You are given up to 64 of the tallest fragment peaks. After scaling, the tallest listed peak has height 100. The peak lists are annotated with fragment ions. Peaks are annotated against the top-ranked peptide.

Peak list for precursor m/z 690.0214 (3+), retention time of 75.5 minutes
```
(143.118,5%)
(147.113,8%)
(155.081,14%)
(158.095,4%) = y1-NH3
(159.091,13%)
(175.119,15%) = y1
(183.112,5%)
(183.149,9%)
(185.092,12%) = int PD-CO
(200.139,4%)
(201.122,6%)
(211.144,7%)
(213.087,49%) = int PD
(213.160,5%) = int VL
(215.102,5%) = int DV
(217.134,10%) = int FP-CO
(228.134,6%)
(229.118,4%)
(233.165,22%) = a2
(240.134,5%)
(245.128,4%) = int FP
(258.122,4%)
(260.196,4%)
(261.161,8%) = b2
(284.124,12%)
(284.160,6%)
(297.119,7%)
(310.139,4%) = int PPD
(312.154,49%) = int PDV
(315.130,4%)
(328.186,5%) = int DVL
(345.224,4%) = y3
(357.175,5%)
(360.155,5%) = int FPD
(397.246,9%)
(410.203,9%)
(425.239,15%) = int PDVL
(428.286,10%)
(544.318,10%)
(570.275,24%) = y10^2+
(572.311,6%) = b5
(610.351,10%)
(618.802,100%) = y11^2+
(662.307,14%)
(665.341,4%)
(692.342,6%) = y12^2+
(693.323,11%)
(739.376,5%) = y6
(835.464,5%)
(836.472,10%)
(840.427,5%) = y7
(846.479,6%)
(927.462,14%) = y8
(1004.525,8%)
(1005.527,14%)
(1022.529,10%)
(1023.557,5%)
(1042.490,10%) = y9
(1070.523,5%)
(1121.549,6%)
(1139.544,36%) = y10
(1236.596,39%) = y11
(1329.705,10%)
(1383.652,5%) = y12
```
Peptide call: LFPDVLFPPDSTEHQGLR
Assignment confidence: very high, 99%
PTMs: none; Chemical formula: C95H142N24O28; Theoretical neutral mass: 2067.0425 Da; Mass error: -0.1 ppm; Matched intensity: 62%; Bonds covered: 11 of 17; Protein: Stress-activated protein kinase JNK (DPMN_032733, A0A9D4RIJ2); Location: 276-293

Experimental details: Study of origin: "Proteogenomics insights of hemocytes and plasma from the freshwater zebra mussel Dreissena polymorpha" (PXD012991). The sample material stems from Dreissena polymorpha. Proteins were digested with trypsin. Recorded on Q Exactive.